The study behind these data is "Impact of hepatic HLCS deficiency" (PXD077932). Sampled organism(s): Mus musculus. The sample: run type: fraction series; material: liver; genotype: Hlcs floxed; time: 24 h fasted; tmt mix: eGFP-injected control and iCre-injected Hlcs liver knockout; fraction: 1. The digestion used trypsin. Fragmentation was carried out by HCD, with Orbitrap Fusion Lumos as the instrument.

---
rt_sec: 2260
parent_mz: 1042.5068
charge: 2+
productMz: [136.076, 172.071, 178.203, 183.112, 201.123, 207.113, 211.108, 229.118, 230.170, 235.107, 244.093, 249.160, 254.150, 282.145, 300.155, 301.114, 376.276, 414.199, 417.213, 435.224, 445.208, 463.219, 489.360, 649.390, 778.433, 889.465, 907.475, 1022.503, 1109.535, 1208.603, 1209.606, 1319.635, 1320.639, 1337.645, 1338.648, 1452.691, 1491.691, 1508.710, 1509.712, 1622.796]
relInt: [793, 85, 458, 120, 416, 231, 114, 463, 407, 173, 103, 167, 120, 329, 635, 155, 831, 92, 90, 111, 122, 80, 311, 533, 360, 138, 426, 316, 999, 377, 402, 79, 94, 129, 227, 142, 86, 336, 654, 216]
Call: EVAYLGNEVSDEEC[+57.0215]LK[+229.1629] - 0.99
Modifications: carbamidomethylation on C14 and a TMT 6/10/11-plex tag on K16; Calculated monoisotopic mass: 2082.9982 Da; Precursor mass error: +0.4 ppm; Matched intensity: 82%; Bonds covered: 13 of 15
Matched peaks: y7 1109.535 | y1 376.276 | Imm-Y 136.076 | b3 300.155 | y3 649.390 | b2 229.118 | y5 907.475 | a2 201.123 | cleaved tag 230.170 | y8 isotope 1209.606 | y8 1208.603 | y4 778.433 | y11 1508.710 | b3-H2O 282.145 | y6 1022.503 | y2 489.360 | int. AY-CO 207.113 | int. AY 235.107 | int. GNE 301.114 | y5-H2O 889.465 | y9 1337.645 | b4-H2O 445.208 | b2-H2O 211.108 | a4 435.224 | int. NE 244.093 | y9-H2O isotope 1320.639 | int. LGNE 414.199 | y11-NH3 1491.691 | int. GN 172.071 | b4 463.219 | y9-H2O 1319.635